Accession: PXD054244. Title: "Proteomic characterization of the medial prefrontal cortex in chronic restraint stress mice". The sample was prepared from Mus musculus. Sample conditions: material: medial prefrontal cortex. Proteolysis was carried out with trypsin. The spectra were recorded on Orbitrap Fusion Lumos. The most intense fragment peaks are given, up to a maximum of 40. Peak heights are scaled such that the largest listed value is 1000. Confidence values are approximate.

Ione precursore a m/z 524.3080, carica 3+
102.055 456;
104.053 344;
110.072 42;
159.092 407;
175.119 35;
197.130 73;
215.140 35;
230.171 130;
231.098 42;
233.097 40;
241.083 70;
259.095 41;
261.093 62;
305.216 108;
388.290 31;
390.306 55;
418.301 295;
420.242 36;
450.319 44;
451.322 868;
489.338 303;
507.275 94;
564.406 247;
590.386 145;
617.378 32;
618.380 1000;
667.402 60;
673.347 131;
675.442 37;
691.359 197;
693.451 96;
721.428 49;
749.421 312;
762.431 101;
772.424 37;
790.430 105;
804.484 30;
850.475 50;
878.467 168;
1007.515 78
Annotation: 451.322 y1, 564.406 y2, 693.451 y3, 418.301 b1, 489.338 b2, 618.380 b3, 749.421 b4, 878.467 b5, 1007.515 b6, 675.442 y3-H2O, 804.484 y4-H2O, 390.306 a1, 590.386 a3, 721.428 a4, 850.475 a5, 231.098 int EE-CO, 233.097 int EM-CO, 241.083 int EE-H2O, 259.095 int EE, 261.093 int EM, 102.055 imm E, 104.053 imm M, 305.216 cleaved tag
Sequence: (tmtpro)-LAEMEEIK(tmtpro), probability 0.99
Calculated mass: 1569.8933 Da; Intensity explained: 75%; Backbone bonds with an ion: 7 of 7; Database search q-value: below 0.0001; Organism: Mus musculus; Precursor neutral mass: 1569.902 Da